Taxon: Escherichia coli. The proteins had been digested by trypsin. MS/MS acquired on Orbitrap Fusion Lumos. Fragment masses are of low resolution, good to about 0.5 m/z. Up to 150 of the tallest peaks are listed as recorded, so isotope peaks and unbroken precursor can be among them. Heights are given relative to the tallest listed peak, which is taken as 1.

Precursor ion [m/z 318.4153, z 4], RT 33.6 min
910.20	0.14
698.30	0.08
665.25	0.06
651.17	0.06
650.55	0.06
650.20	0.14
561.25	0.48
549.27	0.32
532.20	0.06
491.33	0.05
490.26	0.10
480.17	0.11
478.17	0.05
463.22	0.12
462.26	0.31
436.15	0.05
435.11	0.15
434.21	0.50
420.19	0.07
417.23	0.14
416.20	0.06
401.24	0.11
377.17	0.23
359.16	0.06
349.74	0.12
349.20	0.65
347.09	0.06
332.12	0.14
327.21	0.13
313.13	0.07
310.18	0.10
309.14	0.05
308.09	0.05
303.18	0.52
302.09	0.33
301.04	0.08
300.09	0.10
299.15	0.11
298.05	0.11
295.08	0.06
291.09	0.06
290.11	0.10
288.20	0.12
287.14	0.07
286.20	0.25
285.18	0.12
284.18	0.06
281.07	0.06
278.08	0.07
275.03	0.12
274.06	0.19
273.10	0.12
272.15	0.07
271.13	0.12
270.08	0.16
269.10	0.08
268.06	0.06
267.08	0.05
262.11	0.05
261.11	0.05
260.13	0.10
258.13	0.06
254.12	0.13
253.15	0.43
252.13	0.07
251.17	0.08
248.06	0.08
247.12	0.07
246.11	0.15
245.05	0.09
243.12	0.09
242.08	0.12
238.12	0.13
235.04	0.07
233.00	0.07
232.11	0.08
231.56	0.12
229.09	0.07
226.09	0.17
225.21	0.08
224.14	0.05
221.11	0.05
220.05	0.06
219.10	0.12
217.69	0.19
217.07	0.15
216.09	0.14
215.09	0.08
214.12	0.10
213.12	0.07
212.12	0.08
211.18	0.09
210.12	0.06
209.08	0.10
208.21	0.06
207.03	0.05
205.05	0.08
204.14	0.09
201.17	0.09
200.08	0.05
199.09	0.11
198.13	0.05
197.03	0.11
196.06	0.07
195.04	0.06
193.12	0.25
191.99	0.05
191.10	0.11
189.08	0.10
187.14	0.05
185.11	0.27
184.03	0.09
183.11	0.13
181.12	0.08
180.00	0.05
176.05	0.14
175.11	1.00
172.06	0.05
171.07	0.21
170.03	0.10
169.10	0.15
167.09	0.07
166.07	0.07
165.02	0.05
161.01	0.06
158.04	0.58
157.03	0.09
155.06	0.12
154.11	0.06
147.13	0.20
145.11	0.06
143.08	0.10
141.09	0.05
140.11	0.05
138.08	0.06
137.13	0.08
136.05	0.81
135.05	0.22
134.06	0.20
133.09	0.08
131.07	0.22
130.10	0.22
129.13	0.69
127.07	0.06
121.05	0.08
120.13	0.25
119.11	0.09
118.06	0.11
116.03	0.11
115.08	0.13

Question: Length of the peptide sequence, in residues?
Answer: The peptide has 10 residues.

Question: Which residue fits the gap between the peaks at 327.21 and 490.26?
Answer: The residue matching the gap of 163.05 is tyrosine (Y), residue mass 163.06.

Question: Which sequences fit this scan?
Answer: LRGYMTDMKR
Est. probability: 0.99

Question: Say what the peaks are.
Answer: 136.05 (immonium Y), 175.11 (y1), 253.15 (b2-NH3), 270.08 (b2), 299.15 (a3), 302.09 (b5-H2O²⁺), 303.18 (y2), 327.21 (b3), 434.21 (y3), 435.11 (y3+i), 490.26 (b4), 549.27 (y4), 650.20 (y5)

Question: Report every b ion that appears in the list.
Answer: b2, b3 and b4.

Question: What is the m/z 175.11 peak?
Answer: m/z 175.11: y1, the last residue (R), charge 1+.